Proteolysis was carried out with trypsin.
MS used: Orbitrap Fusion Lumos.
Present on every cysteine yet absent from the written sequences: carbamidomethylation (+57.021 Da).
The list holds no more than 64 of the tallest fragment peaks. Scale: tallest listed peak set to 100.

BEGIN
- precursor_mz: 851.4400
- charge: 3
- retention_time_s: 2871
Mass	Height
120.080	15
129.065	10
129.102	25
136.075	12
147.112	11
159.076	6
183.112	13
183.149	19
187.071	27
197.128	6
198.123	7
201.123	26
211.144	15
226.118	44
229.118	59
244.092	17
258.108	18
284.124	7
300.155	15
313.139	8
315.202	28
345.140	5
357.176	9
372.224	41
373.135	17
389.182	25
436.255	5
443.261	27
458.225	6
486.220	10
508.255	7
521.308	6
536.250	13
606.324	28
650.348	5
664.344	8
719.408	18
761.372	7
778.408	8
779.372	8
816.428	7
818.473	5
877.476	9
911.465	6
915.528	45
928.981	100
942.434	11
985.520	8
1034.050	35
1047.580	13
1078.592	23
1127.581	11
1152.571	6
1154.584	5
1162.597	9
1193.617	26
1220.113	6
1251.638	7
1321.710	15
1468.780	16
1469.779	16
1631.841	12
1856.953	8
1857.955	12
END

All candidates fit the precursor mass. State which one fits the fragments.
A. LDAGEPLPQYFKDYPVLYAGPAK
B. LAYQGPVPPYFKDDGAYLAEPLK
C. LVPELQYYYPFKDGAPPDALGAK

It's A: LDAGEPLPQYFKDYPVLYAGPAK. b and y ions matched: 24 for A, 2 for B and 2 for C.

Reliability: 0.99
Assigned peaks: 928.98 y16(2+), 229.12 b2, 915.53 y9, 226.12 int. PQ, 372.22 y4, 1034.05 y18(2+), 606.32 y6, 315.20 y3, 187.07 int. DA, 443.26 y5, 1193.62 y11, 201.12 a2, 389.18 int. PQY, 129.10 y1-H2O, 1078.59 y10, 183.15 int. PL-CO, 719.41 y7, 258.11 int. AGE, 373.14 int. DAGE, 244.09 int. DAG, 1469.78 y13 13C, 1468.78 y13, 211.14 int. PL, 1321.71 y12, 300.16 b3, 120.08 immonium F, 536.25 int. PQYF, 136.08 immonium Y, 1631.84 y14, 1857.96 y16 13C, 147.11 y1, 486.22 b5, 129.07 int. AG, 357.18 b4, 1162.60 y21(2+), 779.37 int. PQYFKD, 664.34 int. PQYFK, 1856.95 y16, 985.52 y17(2+), 284.12 int. GEP, 816.43 y14(2+), 198.12 int. PQ-CO, 1220.11 y22(2+), 458.23 a5, 197.13 int. PV, 159.08 int. DA-CO, 436.26 int. PLPQ, 818.47 y8
Probably co-isolated: KANAIYLEHGKPLIFGVDNEFGLVQEGFGLK, 4+, precursor 851.71. Ions: 521.31 y5, 650.35 y6, 778.41 y7, 877.48 y8, 1047.58 y10